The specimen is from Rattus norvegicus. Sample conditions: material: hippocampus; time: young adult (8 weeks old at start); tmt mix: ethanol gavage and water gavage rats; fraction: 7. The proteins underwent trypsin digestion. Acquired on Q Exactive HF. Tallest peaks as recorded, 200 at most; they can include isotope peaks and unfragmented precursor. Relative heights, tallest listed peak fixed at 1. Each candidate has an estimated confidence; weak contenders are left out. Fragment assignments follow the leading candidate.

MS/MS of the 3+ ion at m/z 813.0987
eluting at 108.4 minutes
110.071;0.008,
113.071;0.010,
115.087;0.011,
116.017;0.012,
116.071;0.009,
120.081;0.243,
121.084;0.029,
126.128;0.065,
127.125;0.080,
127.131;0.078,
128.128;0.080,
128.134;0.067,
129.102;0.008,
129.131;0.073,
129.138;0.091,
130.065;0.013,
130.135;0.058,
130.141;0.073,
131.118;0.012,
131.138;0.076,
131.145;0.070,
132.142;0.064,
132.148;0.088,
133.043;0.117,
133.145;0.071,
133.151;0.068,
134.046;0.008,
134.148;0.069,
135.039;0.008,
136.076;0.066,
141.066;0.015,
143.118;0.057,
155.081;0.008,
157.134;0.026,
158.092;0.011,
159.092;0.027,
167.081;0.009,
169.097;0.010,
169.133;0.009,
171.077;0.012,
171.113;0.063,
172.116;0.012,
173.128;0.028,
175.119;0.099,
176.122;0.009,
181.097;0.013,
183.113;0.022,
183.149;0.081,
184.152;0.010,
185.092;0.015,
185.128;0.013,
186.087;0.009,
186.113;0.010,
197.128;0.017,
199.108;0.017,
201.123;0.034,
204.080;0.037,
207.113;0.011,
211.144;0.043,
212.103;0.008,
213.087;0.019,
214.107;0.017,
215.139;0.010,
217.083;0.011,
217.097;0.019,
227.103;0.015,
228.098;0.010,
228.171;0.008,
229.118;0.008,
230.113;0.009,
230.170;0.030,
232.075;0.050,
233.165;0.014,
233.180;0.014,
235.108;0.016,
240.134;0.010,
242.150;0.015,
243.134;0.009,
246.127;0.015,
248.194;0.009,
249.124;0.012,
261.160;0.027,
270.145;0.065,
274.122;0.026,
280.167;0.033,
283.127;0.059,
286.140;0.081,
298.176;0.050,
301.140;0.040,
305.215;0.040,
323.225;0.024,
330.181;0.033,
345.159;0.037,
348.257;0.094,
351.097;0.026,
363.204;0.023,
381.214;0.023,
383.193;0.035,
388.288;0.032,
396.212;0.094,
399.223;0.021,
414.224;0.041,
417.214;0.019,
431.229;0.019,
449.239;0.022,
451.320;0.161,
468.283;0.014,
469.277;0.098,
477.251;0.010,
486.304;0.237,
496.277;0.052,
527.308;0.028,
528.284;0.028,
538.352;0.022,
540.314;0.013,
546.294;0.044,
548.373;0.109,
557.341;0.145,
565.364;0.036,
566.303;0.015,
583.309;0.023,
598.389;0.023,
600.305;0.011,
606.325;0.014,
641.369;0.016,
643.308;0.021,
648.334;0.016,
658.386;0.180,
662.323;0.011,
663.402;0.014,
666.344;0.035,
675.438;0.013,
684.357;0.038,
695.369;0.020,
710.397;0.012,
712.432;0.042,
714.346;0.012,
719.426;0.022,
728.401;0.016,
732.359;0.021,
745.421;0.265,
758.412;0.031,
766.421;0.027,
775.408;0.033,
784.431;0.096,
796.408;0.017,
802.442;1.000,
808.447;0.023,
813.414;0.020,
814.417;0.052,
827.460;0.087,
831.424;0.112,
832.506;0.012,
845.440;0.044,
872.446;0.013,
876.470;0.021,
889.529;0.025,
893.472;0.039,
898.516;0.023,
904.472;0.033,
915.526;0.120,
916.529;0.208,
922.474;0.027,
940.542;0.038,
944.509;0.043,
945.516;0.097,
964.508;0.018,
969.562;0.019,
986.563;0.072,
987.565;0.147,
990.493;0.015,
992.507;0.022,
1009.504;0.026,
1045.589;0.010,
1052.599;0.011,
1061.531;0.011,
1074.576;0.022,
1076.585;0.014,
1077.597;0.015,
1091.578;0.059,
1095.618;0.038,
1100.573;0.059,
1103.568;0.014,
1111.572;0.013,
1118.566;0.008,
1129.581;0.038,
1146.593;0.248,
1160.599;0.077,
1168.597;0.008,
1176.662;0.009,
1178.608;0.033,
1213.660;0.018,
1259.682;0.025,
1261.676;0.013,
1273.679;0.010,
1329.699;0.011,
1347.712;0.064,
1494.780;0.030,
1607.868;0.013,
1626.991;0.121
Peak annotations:
y1 175.12
y4 486.30
y5 557.34
y6 658.39
y7 745.42
y8 802.44
y9 915.53
y10 986.56
y11 1146.59
y12 1259.68
y20(2+) 1076.59
b2 171.11
b3 286.14
b4 383.19
b5 496.28
b6 583.31
b7 684.36
b8 831.42
b9 944.51
b10 1091.58
b11 1178.61
y1-17 158.09
y4-17 469.28
y5-17 540.31
y7-17 728.40
y8-18 784.43
b7-18 666.34
b11-18 1160.60
b12-18 1273.68
a2 143.12
a5 468.28
int. AL-28 157.13
int. AP 169.10
int. IS-28 173.13
int. PT-18 181.10
int. IS-18 183.11
int. PI-28 183.15
int. DP-28 185.09
int. AL 185.13
int. TL-18 197.13
int. PT 199.11
int. IS 201.12
int. C[Carbamidomethyl]A-28 204.08
int. FS-28 207.11
int. PI 211.14
int. DP 213.09
int. TL 215.14
int. FS-18 217.10
int. C[Carbamidomethyl]A 232.08
int. FL-28 233.17
int. FS 235.11
int. ALG 242.15
int. IC[Carbamidomethyl]-28 246.13
int. TF 249.12
int. FL 261.16
int. TAP 270.15
int. IC[Carbamidomethyl] 274.12
int. PIS-18 280.17
int. PIS 298.18
int. IC[Carbamidomethyl]A 345.16
int. PIST 399.22
int. ISTF 449.24
int. PISTF 546.29
F immonium 120.08
C(cam) immonium 133.04
tag reporter 126.13
tag reporter 127.13
tag reporter 127.13
tag reporter 128.13
tag reporter 128.13
tag reporter 129.13
tag reporter 129.14
tag reporter 130.14
tag reporter 130.14
tag reporter 131.14
tag reporter 131.15
tag reporter 132.14
tag reporter 132.15
tag reporter 133.15
tag reporter 133.15
tag reporter 134.15
F immonium isotope 121.08
C(cam) immonium isotope 134.05
b2 isotope 172.12
y1 isotope 176.12
int. PI-28 isotope 184.15
Peptide call: VADPISTFLFSIC[Carbamidomethyl]ALGSTAPTLR, probability 99%
Modifications: carbamidomethylation on C13; Precursor error: +0.8 ppm; Share of listed intensity explained: 64%; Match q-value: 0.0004; Protein: Probable proton-coupled zinc antiporter SLC30A3 (Slc30a3, Q6QIX3); Location: 264-286; Organism: Rattus norvegicus